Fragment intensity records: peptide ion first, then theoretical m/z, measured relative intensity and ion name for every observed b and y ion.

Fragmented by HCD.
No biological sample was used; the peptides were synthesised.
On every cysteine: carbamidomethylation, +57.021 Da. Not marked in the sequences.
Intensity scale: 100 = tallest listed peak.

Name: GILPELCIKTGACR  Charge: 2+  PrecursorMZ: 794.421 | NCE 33
171.113=24% b2
175.119=5% y1
284.197=7% b3
335.150=2% y2
381.250=1% b4
406.187=1% y3
463.208=9% y4
483.236=4% y8²⁺
510.292=2% b5
539.778=17% y9²⁺
564.256=20% y5
604.300=7% y10²⁺
623.376=1% b6
652.826=100% y11²⁺
692.351=25% y6
709.368=19% y12²⁺
783.407=1% b7
805.435=14% y7
896.491=1% b8
965.466=25% y8
1078.550=16% y9
1207.592=8% y10
1304.645=58% y11
1417.729=2% y12

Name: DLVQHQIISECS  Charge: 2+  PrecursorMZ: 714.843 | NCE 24
106.050=2% y1
229.118=9% b2
266.081=99% y2
328.187=4% b3
395.123=13% y3
417.727=2% b7²⁺
474.269=7% b8²⁺
482.155=44% y4
517.785=5% b9²⁺
582.306=8% b10²⁺
593.304=5% b5
595.239=19% y5
600.788=4% y10²⁺
657.330=1% y11²⁺
662.322=11% b11²⁺
721.363=15% b6
834.447=50% b7
947.531=100% b8
973.441=2% y8
1034.563=13% b9
1101.499=2% y9
1163.605=31% b10
1200.568=3% y10

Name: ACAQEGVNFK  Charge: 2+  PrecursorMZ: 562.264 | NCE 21
147.113=5% y1
232.075=67% b2
294.181=8% y2
303.112=19% b3
408.224=20% y3
431.171=11% b4
446.730=5% y8²⁺
507.293=4% y4
526.745=27% y9²⁺
560.213=14% b5
564.314=31% y5
617.235=2% b6
693.357=30% y6
716.303=10% b7
821.415=35% y7
830.346=4% b8
892.452=100% y8
977.415=3% b9

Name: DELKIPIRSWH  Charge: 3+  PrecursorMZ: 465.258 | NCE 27
156.077=54% y1
245.077=100% b2
342.156=1% y2
348.700=1% b6²⁺
358.161=10% b3
398.217=82% y6²⁺
429.188=3% y3
454.759=85% y7²⁺
483.293=4% b8²⁺
486.256=3% b4
518.806=68% y8²⁺
526.809=3% b9²⁺
575.348=91% y9²⁺
585.289=5% y4
599.340=8% b5
619.848=10% b10²⁺
639.870=2% y10²⁺
698.373=3% y5
795.426=82% y6
908.510=15% y7

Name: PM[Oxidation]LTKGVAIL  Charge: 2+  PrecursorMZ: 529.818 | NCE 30
132.102=37% y1
245.095=60% b2
245.186=71% y2
316.223=2% y3
358.180=11% b3
372.210=12% b7²⁺
407.728=94% b8²⁺
459.227=22% b4
464.270=100% b9²⁺
587.322=19% b5
600.408=7% y6
644.344=11% b6
701.456=16% y7
743.412=29% b7
927.533=32% b9
961.575=24% y9